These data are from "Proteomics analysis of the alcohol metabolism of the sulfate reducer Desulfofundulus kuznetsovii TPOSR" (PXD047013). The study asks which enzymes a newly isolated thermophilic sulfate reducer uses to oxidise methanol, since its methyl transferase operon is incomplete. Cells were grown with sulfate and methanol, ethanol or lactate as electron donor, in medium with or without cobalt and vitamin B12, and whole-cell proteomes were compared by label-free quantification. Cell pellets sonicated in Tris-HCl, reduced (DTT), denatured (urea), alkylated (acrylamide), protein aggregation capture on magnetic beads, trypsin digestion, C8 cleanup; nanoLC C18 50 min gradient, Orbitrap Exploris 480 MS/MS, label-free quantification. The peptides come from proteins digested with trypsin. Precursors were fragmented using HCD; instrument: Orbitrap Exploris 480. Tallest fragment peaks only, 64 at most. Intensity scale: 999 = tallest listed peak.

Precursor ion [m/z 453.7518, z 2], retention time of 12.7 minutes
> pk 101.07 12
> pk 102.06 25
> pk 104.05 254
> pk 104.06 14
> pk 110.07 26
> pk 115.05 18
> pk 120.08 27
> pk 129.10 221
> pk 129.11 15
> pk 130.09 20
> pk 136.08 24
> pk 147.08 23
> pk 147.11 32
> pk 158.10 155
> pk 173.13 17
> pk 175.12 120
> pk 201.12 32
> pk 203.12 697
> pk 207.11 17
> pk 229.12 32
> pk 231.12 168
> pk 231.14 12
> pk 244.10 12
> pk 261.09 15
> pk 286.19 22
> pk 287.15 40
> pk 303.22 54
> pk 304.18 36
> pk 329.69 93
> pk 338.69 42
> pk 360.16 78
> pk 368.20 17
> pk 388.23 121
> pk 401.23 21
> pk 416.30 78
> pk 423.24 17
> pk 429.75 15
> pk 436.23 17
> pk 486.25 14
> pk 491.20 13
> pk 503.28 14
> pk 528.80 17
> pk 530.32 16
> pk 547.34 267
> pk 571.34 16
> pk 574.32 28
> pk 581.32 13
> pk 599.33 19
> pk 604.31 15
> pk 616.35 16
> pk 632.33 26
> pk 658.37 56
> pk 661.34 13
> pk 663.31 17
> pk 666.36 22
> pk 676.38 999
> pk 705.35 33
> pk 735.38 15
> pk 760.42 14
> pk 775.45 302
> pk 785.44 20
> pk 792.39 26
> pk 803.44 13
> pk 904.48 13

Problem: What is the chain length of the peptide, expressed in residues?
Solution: Length: 7 residues.

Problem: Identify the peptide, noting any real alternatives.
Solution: MVEMIKR (prob. 99%)

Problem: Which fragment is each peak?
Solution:
175.12: y1+ +R
303.22: y2+ +K
416.30: y3+ +I
547.34: y4+ +M
676.38: y5+ +E
338.69: y5++
775.45: y6+ +V
388.23: y6++
231.12: b2+ +MV
360.16: b3+ +E
491.20: b4+ +M
286.19: y2-NH3+
658.37: y5-H2O+
329.69: y5-H2O++
203.12: a2+
201.12: VE-CO internal
229.12: VE internal
261.09: EM internal
102.06: imm(E)
104.05: imm(M)
129.11: imm(R)

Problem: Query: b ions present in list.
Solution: b2, b3 and b4.

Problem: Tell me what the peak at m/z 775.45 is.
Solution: The signal at m/z 775.45 corresponds to y6+, namely the last 6 residues (VEMIKR), charge 1+.

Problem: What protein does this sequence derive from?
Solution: Flavodoxin family protein (GFC01_00905, A0A6N7ILK0, Desulfofundulus thermobenzoicus), residues 198 to 204; number of other genes with the same peptide: 1.